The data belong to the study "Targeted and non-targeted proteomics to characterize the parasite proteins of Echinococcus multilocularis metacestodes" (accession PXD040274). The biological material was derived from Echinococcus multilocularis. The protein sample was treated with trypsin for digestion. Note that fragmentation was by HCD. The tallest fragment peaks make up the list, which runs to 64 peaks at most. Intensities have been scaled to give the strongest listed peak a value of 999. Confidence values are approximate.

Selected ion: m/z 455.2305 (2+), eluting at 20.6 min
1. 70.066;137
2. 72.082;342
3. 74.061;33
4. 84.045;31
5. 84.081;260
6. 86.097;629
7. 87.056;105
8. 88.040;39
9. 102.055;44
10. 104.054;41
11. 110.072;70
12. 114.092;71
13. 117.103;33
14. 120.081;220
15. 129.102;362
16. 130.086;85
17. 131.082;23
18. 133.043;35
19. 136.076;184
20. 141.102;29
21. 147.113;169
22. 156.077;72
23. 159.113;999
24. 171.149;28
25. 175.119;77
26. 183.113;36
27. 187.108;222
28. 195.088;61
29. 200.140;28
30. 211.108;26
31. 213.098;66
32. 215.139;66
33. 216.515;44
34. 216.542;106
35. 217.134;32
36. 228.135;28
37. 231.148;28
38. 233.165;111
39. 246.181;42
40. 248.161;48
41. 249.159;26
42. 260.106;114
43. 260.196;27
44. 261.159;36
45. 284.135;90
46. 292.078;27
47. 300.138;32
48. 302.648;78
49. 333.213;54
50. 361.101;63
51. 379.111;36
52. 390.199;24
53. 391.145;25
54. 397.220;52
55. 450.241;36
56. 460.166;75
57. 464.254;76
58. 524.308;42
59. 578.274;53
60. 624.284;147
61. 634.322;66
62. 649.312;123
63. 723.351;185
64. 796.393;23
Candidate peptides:
* SVVC(+57.02)MSVK 99%
PTMs: carbamidomethylation on C4; Molecular formula: C37H68N10O12S2; Cleavages seen: 6 of 7; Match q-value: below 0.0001; Source protein: 6-phosphogluconate dehydrogenase, decarboxylating (EmuJ_000846400, A0A068Y8L0); Residues: 418-425; Precursor neutral mass: 908.446 Da; Order not fixed by the main ion series: S1-V2
Marked peaks:
immonium V: 72.082
immonium K-NH3: 84.081
immonium M: 104.054
y1-H2O: 129.102
y1-NH3: 130.086
immonium C(cam): 133.043
y1: 147.113
a2: 159.113
b2: 187.108
y2: 246.181
y3: 333.213
internal C(+57.02)MS-H2O: 361.101
internal C(+57.02)MS: 379.111
internal VC(+57.02)M: 391.145
y4: 464.254
y5: 624.284
y6: 723.351